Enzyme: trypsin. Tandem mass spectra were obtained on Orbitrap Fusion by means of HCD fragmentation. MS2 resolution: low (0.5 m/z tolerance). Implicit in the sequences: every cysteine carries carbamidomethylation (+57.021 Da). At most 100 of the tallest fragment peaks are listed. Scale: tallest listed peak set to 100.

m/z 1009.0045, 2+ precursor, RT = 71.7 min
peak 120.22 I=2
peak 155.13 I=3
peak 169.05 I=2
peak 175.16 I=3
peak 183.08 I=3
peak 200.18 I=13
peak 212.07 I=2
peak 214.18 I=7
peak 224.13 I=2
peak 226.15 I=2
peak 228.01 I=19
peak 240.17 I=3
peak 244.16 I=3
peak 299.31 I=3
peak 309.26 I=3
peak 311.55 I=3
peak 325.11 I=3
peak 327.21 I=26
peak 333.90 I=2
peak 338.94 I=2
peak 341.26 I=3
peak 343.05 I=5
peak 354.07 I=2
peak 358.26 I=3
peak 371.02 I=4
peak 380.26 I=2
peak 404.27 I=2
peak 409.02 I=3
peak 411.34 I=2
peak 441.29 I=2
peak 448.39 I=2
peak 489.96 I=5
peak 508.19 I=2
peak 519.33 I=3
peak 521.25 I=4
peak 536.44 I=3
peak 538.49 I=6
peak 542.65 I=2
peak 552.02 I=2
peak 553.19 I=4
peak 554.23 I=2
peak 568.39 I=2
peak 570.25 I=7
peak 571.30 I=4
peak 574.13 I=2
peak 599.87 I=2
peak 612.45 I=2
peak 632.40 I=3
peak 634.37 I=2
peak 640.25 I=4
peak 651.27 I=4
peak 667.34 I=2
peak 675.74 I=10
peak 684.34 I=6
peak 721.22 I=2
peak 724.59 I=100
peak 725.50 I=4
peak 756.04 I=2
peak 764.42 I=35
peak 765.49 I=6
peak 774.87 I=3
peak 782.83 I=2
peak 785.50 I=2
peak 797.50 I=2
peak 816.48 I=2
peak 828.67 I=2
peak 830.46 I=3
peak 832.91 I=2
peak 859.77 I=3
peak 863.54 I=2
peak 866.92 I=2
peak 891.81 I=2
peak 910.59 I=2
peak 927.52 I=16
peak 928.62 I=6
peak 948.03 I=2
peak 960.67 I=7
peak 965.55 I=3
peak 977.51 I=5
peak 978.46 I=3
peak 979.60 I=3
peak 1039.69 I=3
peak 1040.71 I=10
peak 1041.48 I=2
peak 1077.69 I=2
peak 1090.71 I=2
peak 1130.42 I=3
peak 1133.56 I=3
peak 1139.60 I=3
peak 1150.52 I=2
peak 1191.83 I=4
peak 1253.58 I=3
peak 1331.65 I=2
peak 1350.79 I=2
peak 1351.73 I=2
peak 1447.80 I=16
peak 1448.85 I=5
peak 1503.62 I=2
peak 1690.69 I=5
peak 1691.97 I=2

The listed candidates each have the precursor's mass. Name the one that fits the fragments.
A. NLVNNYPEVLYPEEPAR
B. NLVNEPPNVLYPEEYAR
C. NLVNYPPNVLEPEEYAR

It's B: NLVNEPPNVLYPEEYAR. In terms of matched b and y ions, the counts are 6 for A, 21 for B and 12 for C.

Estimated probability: 99%
Annotated peaks: 175.16 y1; 538.49 y4; 927.52 y7; 1040.71 y8; 1139.60 y9; 675.74 y11++; 1447.80 y12; 724.59 y12++; 1690.69 y14; 228.01 b2; 327.21 b3; 441.29 b4; 977.51 b9; 1090.71 b10; 309.26 b3-H2O; 553.19 b5-NH3; 200.18 a2; 299.31 a3; 764.42 y6 or b7; 928.62 y7 13C; 978.46 b9 13C; 1448.85 y12 13C